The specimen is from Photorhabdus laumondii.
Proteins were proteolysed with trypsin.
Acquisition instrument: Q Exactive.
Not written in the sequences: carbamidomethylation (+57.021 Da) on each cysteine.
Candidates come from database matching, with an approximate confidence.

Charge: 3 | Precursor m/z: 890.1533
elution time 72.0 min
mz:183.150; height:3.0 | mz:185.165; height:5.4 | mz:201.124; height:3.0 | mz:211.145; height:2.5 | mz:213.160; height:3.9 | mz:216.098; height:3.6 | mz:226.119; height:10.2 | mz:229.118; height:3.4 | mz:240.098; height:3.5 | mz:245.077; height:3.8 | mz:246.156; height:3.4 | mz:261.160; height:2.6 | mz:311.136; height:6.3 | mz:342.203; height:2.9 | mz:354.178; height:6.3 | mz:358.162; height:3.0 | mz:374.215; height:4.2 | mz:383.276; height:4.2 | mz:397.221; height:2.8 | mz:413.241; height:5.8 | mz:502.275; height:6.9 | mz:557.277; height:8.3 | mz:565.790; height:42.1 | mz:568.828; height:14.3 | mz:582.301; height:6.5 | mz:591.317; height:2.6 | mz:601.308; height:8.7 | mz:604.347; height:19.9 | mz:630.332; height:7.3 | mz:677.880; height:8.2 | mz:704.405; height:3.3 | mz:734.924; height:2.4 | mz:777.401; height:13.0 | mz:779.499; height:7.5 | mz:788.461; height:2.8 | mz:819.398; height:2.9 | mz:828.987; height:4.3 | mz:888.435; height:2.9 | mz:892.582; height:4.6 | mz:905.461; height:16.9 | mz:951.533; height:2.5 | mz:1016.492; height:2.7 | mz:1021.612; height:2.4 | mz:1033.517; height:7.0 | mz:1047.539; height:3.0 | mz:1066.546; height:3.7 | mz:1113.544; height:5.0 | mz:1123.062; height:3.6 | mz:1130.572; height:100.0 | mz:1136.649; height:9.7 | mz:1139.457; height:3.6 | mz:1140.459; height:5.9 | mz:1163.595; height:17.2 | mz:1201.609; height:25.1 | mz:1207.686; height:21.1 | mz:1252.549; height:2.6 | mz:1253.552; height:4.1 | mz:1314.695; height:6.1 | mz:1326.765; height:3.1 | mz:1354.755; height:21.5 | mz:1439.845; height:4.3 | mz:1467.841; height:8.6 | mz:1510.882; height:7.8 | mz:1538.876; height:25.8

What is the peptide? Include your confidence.
ILRPLWIEDAFLAPQQFQQQAR
Conf.: 0.99

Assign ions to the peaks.
1130.57 [y9+], 565.79 [y9++], 1538.88 [b13+], 1201.61 [y10+], 1354.76 [b11+], 1207.69 [b10+], 604.35 [b10++], 905.46 [y7+], 568.83 [b9++], 777.40 [y6+], 226.12 [int. PQ], 1136.65 [b9+], 601.31 [y10++], 1467.84 [b12+], 557.28 [y9-NH3++], 677.88 [b11++], 1510.88 [a13+], 779.50 [b6+], 630.33 [y5+], 1033.52 [y8+], 502.28 [y4+], 354.18 [int. PQQ], 1314.70 [y11+], 1113.54 [y9-NH3+], 892.58 [b7+], 1439.85 [a12+], 374.22 [y3+], 383.28 [b3+], 245.08 [int. ED], 246.16 [y2+], 1326.77 [a11+], 358.16 [int. IED], 183.15 [int. PL-CO], 888.44 [y7-NH3+], 397.22 [int. PLW], 1016.49 [y8-NH3+], 261.16 [int. FL], 211.15 [int. PL], 1021.61 [b8+]

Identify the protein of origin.
Photorhabdus luminescens subsp. laumondii TTO1 complete genome segment 15/17 (plu4226, Q7MZQ1), residues 4 to 25.

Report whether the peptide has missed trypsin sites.
Zero.

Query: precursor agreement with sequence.
m/z (calc) = 890.1501; error = +3.6 ppm.